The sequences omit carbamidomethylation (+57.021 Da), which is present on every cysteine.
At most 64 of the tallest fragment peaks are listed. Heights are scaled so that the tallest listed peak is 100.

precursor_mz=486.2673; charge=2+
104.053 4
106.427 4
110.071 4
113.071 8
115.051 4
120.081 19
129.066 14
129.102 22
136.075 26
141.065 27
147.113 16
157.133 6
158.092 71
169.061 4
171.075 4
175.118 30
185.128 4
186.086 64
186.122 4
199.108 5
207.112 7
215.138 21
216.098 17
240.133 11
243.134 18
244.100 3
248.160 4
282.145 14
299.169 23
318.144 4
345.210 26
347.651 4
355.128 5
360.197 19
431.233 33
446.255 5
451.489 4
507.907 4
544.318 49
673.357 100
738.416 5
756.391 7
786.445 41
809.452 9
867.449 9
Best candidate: NAIELAGQR [very likely, 95%]
PTMs: none | Calculated monoisotopic mass: 970.5196 Da | Precursor mass error: +0.5 ppm | Matched intensity: 65% | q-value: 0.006 | Observed mass: 970.520 Da | Residues the ladder does not order: N1-A2, G7-Q8
Annotated peaks: int. AG = 129.066 | int. AI-CO = 157.133 | a2 = 158.092 | b2-NH3 = 169.061 | y1 = 175.118 | int. AI = 185.128 | b2 = 186.086 | int. IE-CO = 215.138 | int. IE = 243.134 | b3-NH3 = 282.145 | b3 = 299.169 | y3 = 360.197 | y4 = 431.233 | y5 = 544.318 | y6 = 673.357 | y7 = 786.445

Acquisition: Proteins were proteolysed with trypsin. MS/MS acquired on Q Exactive. Fragment peaks have been charge-reduced to 1+ wherever their charge could be determined.